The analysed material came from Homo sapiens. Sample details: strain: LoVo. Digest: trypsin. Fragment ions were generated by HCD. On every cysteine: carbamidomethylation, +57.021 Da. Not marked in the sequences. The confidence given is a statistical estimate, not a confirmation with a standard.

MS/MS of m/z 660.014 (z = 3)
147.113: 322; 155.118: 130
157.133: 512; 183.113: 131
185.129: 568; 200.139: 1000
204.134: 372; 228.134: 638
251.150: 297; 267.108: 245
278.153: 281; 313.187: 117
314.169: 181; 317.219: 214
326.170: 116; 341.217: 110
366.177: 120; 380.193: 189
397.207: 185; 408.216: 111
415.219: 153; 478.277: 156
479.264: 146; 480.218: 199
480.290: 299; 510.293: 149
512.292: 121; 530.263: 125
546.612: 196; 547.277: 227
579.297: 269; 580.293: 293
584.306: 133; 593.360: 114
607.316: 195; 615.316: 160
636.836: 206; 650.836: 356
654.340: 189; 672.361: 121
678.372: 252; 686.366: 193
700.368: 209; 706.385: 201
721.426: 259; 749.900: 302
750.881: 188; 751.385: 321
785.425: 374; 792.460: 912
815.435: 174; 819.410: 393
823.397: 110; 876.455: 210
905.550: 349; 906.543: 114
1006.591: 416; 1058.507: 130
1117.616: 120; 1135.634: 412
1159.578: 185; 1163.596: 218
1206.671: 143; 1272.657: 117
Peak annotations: 147.11 (y_1 +K), 278.15 (y_2 +M), 579.30 (y_5 +VAM), 678.37 (y_6 +V), 815.44 (y_7 +H), 408.22 (y_7^2), 1058.51 (y_9 +NE), 1159.58 (y_10 +T), 580.29 (y_10^2), 1272.66 (y_11 +I), 636.84 (y_11^2), 686.37 (y_12^2 +V), 750.88 (y_13^2 +E), 819.41 (y_14^2 +H), 546.61 (y_14^3), 584.31 (y_15^3 +L), 228.13 (b_2 +NI), 341.22 (b_3 +L), 478.28 (b_4 +H), 607.32 (b_5 +E), 706.39 (b_6 +V), 1163.60 (b_10), 650.84 (b_11^2 +H), 700.37 (b_12^2 +V), 749.90 (b_13^2 +V), 785.43 (b_14^2 +A), 200.14 (a_2), 654.34 (precursor-NH3^3), 251.15 (internal LH), 267.11 (internal HE), 366.18 (internal HEV), 380.19 (internal LHE), 479.26 (internal LHEV), 480.22 (internal NEHV), 751.39 (y_13^2 isotope)
Best hit: NILHEVITNEHVVAMMK
Probability: 0.99
Formula: C86H144N24O25S2
Taxon: Homo sapiens
Neutral mass: 1977.020 Da
Apparently also in the isolation window: LAETLAQIYLGK, 2+, precursor 660.38. Ions: 185.13 (b_2), 204.13 (y_2), 314.17 (b_3), 317.22 (y_3), 415.22 (b_4), 721.43 (y_6), 792.46 (y_7), 905.55 (y_8), 1006.59 (y_9), 1135.63 (y_10), 1206.67 (y_11)